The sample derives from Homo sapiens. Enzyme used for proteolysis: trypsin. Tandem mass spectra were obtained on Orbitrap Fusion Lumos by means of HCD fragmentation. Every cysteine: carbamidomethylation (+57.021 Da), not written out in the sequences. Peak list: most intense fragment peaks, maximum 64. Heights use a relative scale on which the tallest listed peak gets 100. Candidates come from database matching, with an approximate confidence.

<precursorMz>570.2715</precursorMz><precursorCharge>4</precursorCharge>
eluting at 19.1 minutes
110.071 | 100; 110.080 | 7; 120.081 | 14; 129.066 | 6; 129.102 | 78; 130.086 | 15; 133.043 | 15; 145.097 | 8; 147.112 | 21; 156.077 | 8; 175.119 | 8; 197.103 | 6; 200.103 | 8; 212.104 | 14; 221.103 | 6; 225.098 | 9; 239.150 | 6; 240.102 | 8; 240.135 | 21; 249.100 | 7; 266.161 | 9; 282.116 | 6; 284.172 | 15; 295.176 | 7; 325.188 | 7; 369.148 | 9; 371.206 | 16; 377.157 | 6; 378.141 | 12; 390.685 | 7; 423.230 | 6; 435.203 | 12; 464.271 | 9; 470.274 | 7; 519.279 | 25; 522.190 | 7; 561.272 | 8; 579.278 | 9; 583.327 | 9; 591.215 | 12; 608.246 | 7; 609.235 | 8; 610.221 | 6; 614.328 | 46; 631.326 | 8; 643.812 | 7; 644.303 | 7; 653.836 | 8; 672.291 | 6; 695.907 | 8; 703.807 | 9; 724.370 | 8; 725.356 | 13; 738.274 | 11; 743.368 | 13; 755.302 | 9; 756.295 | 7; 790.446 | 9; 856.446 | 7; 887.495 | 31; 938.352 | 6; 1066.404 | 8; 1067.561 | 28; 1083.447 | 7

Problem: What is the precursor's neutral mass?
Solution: Neutral mass: 2277.057 Da; formula: (m/z − 1.00728) × 4.

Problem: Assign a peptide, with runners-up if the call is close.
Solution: {"QEHSGSEEAQKPNLEGSVSHK": 0.99}

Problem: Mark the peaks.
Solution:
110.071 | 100 imm. H; 110.080 | 7 ?; 120.081 | 14 ?; 129.066 | 6 ?; 129.102 | 78 y1-H2O; 130.086 | 15 y1-NH3; 133.043 | 15 ?; 145.097 | 8 ?; 147.112 | 21 y1; 156.077 | 8 ?; 175.119 | 8 ?; 197.103 | 6 HS-CO internal; 200.103 | 8 AQ internal; 212.104 | 14 PN internal; 221.103 | 6 ?; 225.098 | 9 HS internal; 239.150 | 6 ?; 240.102 | 8 b2-H2O; 240.135 | 21 ?; 249.100 | 7 ?; 266.161 | 9 y2-H2O; 282.116 | 6 ?; 284.172 | 15 y2; 295.176 | 7 ?; 325.188 | 7 PNL internal; 369.148 | 9 b7-H2O++; 371.206 | 16 y3; 377.157 | 6 b3-H2O; 378.141 | 12 b3-NH3; 390.685 | 7 ?; 423.230 | 6 ?; 435.203 | 12 ?; 464.271 | 9 ?; 470.274 | 7 y4; 519.279 | 25 ?; 522.190 | 7 b5-NH3; 561.272 | 8 ?; 579.278 | 9 ?; 583.327 | 9 ?; 591.215 | 12 ?; 608.246 | 7 b6-H2O; 609.235 | 8 b6-NH3; 610.221 | 6 ?; 614.328 | 46 y6; 631.326 | 8 ?; 643.812 | 7 ?; 644.303 | 7 ?; 653.836 | 8 y12-NH3++; 672.291 | 6 ?; 695.907 | 8 ?; 703.807 | 9 ?; 724.370 | 8 ?; 725.356 | 13 y7-H2O; 738.274 | 11 b7-NH3; 743.368 | 13 y7; 755.302 | 9 b7; 756.295 | 7 ?; 790.446 | 9 ?; 856.446 | 7 y8; 887.495 | 31 ?; 938.352 | 6 b9-NH3; 1066.404 | 8 b10-NH3; 1067.561 | 28 y10; 1083.447 | 7 b10

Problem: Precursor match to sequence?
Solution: Calculation gives m/z 570.2728, hence an error of -2.3 ppm.